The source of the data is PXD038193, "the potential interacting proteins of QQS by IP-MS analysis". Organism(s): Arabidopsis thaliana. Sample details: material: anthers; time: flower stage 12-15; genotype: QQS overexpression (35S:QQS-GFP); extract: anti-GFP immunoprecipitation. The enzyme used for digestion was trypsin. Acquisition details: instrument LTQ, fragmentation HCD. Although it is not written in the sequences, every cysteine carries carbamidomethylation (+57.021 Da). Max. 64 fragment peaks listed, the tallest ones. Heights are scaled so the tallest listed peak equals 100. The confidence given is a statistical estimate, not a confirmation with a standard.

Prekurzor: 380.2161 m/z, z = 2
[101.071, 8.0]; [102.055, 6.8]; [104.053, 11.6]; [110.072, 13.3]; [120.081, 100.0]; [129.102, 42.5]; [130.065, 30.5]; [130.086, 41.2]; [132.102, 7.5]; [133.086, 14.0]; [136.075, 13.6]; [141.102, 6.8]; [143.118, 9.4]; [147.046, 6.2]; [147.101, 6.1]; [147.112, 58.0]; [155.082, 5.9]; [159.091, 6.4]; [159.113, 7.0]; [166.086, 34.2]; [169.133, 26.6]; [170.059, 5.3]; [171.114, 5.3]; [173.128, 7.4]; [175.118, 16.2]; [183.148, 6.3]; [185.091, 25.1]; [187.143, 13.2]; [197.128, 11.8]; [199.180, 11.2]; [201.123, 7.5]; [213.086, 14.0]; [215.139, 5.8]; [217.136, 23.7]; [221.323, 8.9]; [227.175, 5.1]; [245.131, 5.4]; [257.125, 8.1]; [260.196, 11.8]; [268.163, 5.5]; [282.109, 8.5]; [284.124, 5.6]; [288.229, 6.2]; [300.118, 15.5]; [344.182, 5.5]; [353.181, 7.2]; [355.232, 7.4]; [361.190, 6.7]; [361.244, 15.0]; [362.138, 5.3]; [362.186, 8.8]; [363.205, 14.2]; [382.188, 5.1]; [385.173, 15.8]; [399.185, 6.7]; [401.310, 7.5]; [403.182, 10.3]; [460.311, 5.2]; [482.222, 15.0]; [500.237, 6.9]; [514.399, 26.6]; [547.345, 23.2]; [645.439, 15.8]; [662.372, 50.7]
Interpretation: PDSVTIK
Conf.: 99%
Mods: none
Elemental formula: C33H58N8O12
Error: +0.3 ppm
Share of listed intensity explained: 37%
Backbone bonds with an ion: 6 of 6
Peptide ends: one end was not made by the enzyme
Peak identities: 129.102 y1-H2O; 130.086 y1-NH3; 147.112 y1; 185.091 a2; 213.086 b2; 260.196 y2; 282.109 b3-H2O; 300.118 b3; 361.244 y3; 399.185 b4; 403.182 internal-DSVT; 460.311 y4; 482.222 b5-H2O; 500.237 b5; 547.345 y5; 662.372 y6